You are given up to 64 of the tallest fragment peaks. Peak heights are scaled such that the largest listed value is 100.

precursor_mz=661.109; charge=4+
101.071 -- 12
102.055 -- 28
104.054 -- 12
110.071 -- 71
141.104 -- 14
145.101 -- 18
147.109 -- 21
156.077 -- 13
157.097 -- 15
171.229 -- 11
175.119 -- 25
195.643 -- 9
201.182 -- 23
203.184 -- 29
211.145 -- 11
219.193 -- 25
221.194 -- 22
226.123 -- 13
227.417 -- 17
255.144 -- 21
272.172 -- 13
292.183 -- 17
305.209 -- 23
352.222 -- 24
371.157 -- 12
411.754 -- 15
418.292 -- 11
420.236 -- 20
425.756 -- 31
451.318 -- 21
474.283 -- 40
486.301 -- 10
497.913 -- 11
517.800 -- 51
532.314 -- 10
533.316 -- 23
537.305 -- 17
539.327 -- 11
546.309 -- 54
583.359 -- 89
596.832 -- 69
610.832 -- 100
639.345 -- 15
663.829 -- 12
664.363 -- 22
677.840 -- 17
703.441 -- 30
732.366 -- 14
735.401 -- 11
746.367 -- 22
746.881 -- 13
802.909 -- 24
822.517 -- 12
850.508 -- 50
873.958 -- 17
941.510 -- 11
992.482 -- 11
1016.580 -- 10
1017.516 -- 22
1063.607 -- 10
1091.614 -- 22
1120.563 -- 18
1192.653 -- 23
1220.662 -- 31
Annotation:
y1: 175.119
y2: 272.172
y4: 486.301
y5: 583.359
y5^2: 292.183
b1: 420.236
b2: 533.316
b3: 664.363
b4: 735.401
b7: 1120.563
b9^2: 677.840
b10^2: 746.367
b10^3: 497.913
b11^2: 802.909
b13^2: 873.958
y2-NH3: 255.144
immonium Q: 101.071
immonium E: 102.055
immonium M: 104.054
immonium H: 110.071
Likeliest peptide: [iTRAQ8plex]-DLMAEQQPHHLAAAAAVPLTPR (prob. 99%)
Mods: an iTRAQ 8-plex tag on the N-terminus
Molecular formula: C109[13C]7H189N34[15N]O33S
Matched intensity: 32%

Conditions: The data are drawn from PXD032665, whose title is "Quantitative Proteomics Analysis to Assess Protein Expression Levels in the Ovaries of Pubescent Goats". The sample originates from Capra hircus. Sample conditions: strain: Anhui white goat; material: ovary; itraq mix: prepubertal and pubertal ovaries. Enzyme: trypsin. Mass spectrometer: Q Exactive HF.